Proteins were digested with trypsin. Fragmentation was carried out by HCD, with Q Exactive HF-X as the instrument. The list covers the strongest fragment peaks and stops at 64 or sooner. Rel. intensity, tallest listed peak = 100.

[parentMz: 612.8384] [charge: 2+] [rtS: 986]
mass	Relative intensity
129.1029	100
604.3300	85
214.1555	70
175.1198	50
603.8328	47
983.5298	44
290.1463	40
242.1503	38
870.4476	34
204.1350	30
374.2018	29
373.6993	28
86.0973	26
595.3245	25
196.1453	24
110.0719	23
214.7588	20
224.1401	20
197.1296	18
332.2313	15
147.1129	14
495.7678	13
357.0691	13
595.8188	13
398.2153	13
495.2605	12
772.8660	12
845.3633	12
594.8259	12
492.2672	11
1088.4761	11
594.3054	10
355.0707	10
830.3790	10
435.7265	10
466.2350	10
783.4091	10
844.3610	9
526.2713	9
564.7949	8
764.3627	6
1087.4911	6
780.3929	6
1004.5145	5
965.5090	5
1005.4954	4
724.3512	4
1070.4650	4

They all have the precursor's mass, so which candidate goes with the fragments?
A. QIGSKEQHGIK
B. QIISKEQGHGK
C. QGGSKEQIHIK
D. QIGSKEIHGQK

Which one? B, QIISKEQGHGK.

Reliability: almost certain, 99%
Annotated peaks: 147.1129 [y1] | 204.1350 [y2] | 398.2153 [y4] | 526.2713 [y5] | 783.4091 [y7] | 870.4476 [y8] | 435.7265 [y8²⁺] | 983.5298 [y9] | 492.2672 [y9²⁺] | 242.1503 [b2] | 129.1029 [y1-H2O] | 965.5090 [y9-H2O] | 224.1401 [b2-H2O] | 1004.5145 [b9-NH3] | 214.1555 [a2] | 603.8328 [precursor-H2O²⁺] | 604.3300 [precursor-NH3²⁺] | 86.0973 [imm L/I] | 110.0719 [imm H]